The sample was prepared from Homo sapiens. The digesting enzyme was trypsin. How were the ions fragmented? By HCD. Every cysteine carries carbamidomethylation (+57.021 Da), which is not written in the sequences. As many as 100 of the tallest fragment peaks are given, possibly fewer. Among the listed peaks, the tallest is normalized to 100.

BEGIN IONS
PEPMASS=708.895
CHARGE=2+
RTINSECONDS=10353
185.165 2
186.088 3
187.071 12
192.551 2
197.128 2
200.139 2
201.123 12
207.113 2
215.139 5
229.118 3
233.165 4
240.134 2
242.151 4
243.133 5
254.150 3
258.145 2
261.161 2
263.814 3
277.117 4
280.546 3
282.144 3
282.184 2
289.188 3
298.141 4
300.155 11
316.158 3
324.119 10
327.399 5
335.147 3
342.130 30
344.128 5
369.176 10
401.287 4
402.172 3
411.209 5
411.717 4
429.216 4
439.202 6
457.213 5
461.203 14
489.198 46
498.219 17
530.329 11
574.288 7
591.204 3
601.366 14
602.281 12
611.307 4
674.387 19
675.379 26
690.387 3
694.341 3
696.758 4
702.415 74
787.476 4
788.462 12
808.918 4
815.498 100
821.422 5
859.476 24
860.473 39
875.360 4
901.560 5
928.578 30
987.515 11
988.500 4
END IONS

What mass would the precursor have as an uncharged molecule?
Applying (m/z − 1.00728) × 2 yields 1415.775 Da.

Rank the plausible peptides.
[-17.0265]-QTEFIITAEILR (0.99)

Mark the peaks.
- 401.287: y3 +ILR
- 530.329: y4 +E
- 601.366: y5 +A
- 702.415: y6 +T
- 815.498: y7 +I
- 928.578: y8 +I
- 342.130: b3 +[-17.0265]-QTE
- 489.198: b4 +F
- 602.281: b5 +I
- 324.119: b3-H2O
- 461.203: a4
- 574.288: a5
- 197.128: IT-H2O internal
- 215.139: IT internal
- 233.165: FI-CO internal
- 243.133: EI internal
- 261.161: FI internal
- 277.117: EF internal